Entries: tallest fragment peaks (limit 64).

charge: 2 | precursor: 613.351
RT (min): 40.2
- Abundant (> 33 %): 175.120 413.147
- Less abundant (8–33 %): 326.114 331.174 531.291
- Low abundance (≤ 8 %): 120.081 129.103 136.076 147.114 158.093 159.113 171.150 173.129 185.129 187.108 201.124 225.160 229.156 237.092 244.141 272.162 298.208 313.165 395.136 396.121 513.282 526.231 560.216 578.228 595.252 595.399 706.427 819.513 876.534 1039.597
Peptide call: SVYGIGTFLLR [99%]
Intensity explained: 34%
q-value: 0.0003
Measured neutral mass: 1224.687 Da
Order not fixed by the main ion series: S1-V2, G6-L10
Matched peaks: y1 at 175.120, y6 at 706.427, y9 at 1039.597, imm Y at 136.076, y8 at 876.534, a2 at 159.113, imm F at 120.081, b2 at 187.108, int. IGT at 272.162, y7 at 819.513, y1-NH3 at 158.093

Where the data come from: Organism of origin: Drosophila melanogaster. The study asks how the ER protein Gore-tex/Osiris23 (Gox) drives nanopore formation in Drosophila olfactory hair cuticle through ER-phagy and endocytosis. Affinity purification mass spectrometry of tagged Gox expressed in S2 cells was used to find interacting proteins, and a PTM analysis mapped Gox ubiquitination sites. Recorded for this sample: strain: Schneider 2 (S2) cells; material: cultured cells; medium: Sf-900II serum-free medium. The enzyme used for digestion was trypsin.